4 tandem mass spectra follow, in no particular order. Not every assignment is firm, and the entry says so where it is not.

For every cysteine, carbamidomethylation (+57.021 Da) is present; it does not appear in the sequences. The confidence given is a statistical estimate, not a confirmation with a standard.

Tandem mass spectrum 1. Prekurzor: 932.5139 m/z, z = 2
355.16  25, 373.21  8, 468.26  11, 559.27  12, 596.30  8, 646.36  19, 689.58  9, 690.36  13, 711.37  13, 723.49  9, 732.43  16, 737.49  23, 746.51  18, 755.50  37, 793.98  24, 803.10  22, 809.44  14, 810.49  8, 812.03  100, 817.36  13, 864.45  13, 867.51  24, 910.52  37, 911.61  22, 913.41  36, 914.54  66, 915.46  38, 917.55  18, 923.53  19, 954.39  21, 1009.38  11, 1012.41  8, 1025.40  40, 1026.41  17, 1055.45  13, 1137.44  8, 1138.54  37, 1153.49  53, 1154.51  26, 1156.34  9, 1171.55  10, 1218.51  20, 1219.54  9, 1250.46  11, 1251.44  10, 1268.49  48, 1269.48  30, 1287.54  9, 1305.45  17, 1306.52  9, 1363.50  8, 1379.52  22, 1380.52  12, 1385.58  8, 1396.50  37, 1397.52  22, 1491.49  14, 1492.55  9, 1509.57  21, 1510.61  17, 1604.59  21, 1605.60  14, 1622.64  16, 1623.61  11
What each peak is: 373.21 is y3 +LLK; 559.27 is y4 +W; 646.36 is y5 +S; 809.44 is y6 +Y; 910.52 is y7 +T; 1025.40 is y8 +D; 1153.49 is y9 +K; 1268.49 is y10 +D; 1396.50 is y11 +Q; 1509.57 is y12 +L; 755.50 is y12²⁺; 1622.64 is y13 +L; 812.03 is y13²⁺; 355.16 is b3 +LQL; 468.26 is b4 +L; 596.30 is b5 +Q; 711.37 is b6 +D; 954.39 is b8 +KD; 1055.45 is b9 +T; 1218.51 is b10 +Y; 1305.45 is b11 +S; 1491.49 is b12 +W; 1604.59 is b13 +L; 1379.52 is y11-NH3; 1287.54 is b11-H2O; 746.51 is b12²⁺ or y12-H2O²⁺; 923.53 is p-H2O²⁺; 810.49 is y6 M+1; 911.61 is y7 M+1; 1026.41 is y8 M+1; 1154.51 is y9 M+1; 1219.54 is b10 M+1; 1269.48 is y10 M+1; 1306.52 is b11 M+1; 1380.52 is y11-NH3 M+1; 1397.52 is y11 M+1; 1492.55 is b12 M+1; 1510.61 is y12 M+1; 1605.60 is b13 M+1; 1623.61 is y13 M+1
Suggested sequence: LQLLQDKDTYSWLLK
Match confidence: 99%
Also possible: none
Mods: none; Chemical formula: C87H138N20O25; Intensity explained: 67%; Neutral mass: 1863.013 Da

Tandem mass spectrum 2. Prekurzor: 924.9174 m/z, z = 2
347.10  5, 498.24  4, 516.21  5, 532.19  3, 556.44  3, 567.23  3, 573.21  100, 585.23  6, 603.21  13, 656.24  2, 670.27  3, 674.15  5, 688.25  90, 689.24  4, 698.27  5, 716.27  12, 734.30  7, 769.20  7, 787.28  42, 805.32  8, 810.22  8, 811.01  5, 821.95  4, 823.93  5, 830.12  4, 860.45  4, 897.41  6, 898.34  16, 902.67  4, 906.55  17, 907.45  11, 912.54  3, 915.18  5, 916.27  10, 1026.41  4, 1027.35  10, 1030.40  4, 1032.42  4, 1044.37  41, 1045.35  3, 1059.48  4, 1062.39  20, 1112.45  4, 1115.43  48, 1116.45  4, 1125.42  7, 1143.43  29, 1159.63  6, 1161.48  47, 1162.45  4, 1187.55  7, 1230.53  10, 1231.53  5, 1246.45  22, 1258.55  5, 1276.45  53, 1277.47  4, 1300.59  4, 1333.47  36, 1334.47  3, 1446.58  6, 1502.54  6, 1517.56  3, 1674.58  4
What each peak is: 347.10 is y3 +GDR; 573.21 is y5 +PE; 688.25 is y6 +D; 787.28 is y7 +V; 1044.37 is y9 +QE; 1115.43 is y10 +A; 1246.45 is y11 +M; 1333.47 is y12 +S; 1446.58 is y13 +L; 1517.56 is y14 +A; 823.93 is y15²⁺ +E; 516.21 is b5; 603.21 is b6 +S; 734.30 is b7 +M; 805.32 is b8 +A; 1062.39 is b10 +QE; 1161.48 is b11 +V; 1276.45 is b12 +D; 1502.54 is b14 +PE; 1674.58 is b16 +GD; 670.27 is y6-H2O; 769.20 is y7-H2O; 898.34 is y8-H2O; 1026.41 is y9-H2O; 1027.35 is y9-NH3; 498.24 is b5-H2O; 585.23 is b6-H2O; 716.27 is b7-H2O; 1143.43 is b11-H2O; 1258.55 is b12-H2O; 689.24 is y6 M+1; 1116.45 is y10 M+1; 1162.45 is b11 M+1; 1277.47 is b12 M+1; 1334.47 is y12 M+1
Suggested sequence: TTEALSMAQEVDPEGDR
Match confidence: 99%
Also possible: none
Mods: none; Chemical formula: C74H121N21O32S; Intensity explained: 81%; Neutral mass: 1847.820 Da

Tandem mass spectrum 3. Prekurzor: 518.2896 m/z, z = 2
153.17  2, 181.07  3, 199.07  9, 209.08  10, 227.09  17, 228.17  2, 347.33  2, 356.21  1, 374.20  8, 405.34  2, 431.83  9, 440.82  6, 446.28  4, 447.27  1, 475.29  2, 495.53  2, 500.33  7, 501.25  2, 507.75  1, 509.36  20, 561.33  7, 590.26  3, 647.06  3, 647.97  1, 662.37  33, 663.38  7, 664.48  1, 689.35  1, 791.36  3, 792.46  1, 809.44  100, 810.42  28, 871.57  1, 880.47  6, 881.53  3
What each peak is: 446.28 is y4; 561.33 is y5 +D; 662.37 is y6 +T; 809.44 is y7 +F; 405.34 is y7²⁺; 880.47 is y8 +A; 440.82 is y8²⁺; 227.09 is b2 +[Acetyl]-LA; 374.20 is b3 +F; 475.29 is b4 +T; 590.26 is b5 +D; 689.35 is b6 +V; 791.36 is y7-H2O; 431.83 is y8-H2O²⁺; 209.08 is b2-H2O; 356.21 is b3-H2O; 199.07 is a2; 509.36 is p-H2O²⁺; 663.38 is y6 M+1; 810.42 is y7 M+1; 881.53 is y8 M+1
Suggested sequence: [Acetyl]-LAFTDVSIK
Match confidence: 70%
Also possible: none
Neutral mass: 1034.565 Da

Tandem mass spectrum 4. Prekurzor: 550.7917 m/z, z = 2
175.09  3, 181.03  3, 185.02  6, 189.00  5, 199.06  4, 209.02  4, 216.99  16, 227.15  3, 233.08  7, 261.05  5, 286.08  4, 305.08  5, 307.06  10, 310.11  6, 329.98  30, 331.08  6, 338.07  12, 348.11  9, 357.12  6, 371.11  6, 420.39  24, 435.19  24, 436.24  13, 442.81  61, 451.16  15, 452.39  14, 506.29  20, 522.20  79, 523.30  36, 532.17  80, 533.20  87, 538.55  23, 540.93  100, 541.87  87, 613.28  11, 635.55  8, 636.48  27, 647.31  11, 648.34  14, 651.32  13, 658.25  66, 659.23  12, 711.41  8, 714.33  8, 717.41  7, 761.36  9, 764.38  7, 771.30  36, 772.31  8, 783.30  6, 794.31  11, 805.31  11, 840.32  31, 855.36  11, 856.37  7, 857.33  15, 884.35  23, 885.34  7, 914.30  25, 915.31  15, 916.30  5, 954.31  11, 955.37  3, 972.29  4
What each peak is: 307.06 is y2 +CK; 658.25 is y5 +THI; 771.30 is y6 +I; 884.35 is y7 +L; 442.81 is y7²⁺; 216.99 is b2 +SE; 329.98 is b3 +L; 794.31 is b7; 954.31 is b8 +C; 199.06 is b2-H2O; 189.00 is a2; 659.23 is y5 M+1; 772.31 is y6 M+1; 885.34 is y7 M+1; 955.37 is b8 M+1
Suggested sequence: SELITHICK
Match confidence: 95%
Also possible: none
Mods: only the fixed ones; Chemical formula: C47H81N13O15S; Intensity explained: 24%; Neutral mass: 1099.569 Da

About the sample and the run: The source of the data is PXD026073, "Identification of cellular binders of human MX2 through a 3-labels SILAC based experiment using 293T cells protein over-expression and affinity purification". Sample: Homo sapiens. SILAC-labelled 293T cells transfected with tagged constructs; streptavidin affinity purification; pooled samples on SDS-PAGE, in-gel trypsin digestion; nanoLC C18 reversed phase, Orbitrap Velos Pro, data-dependent Top20 CID. The protease used was trypsin. The mass spectrometer used for acquisition was LTQ Orbitrap Velos. Fragment masses are of low resolution, good to about 0.5 m/z.